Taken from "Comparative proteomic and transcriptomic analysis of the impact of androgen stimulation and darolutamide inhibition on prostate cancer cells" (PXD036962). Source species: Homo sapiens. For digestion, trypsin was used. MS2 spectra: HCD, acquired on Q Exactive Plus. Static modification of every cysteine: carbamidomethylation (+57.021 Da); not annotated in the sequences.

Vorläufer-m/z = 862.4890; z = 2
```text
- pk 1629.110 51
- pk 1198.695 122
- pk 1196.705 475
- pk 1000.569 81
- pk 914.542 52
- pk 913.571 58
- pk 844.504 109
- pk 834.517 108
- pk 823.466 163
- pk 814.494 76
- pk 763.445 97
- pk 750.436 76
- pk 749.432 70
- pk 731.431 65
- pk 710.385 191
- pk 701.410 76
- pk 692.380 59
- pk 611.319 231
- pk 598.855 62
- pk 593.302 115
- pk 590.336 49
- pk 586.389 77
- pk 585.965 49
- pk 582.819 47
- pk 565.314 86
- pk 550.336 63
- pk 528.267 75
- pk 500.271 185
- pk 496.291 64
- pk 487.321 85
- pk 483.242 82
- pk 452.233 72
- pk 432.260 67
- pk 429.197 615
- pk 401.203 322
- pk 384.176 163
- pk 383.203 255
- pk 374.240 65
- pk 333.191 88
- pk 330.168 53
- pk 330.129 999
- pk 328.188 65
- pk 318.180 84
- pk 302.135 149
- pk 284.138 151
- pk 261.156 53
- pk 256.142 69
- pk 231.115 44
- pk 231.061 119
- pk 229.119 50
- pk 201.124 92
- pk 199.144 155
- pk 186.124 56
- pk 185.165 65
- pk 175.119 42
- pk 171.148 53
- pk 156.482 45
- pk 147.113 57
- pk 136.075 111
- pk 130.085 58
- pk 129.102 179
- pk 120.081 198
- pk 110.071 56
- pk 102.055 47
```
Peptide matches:
1. VN(+0.98)DVVPWVLDVILNK (confidence 0.98)
Modified residues: deamidation on N2 | Chemical formula: C81H130N18O23 | Error: +4.5 ppm | Explained intensity: 52% | Cleavages seen: 9 of 14 | Protein match: Proteasome adapter and scaffold protein ECM29 (ECPAS, Q5VYK3) | Organism: Homo sapiens | Residues the ladder does not order: V1-D3, P6-W7, V8-D10
Assigned peaks: 129.102 (y1-H2O); 130.085 (y1-NH3); 147.113 (y1); 261.156 (y2); 302.135 (a3); 328.188 (int. VLD); 330.129 (b3); 374.240 (y3); 401.203 (a4); 429.197 (b4); 487.321 (y4); 496.291 (int. PWVL); 500.271 (a5); 528.267 (b5); 586.389 (y5); 590.336 (y10-NH3++); 598.855 (y10++); 611.319 (int. PWVLD); 710.385 (int. PWVLDV); 913.571 (y8); 1196.705 (y10)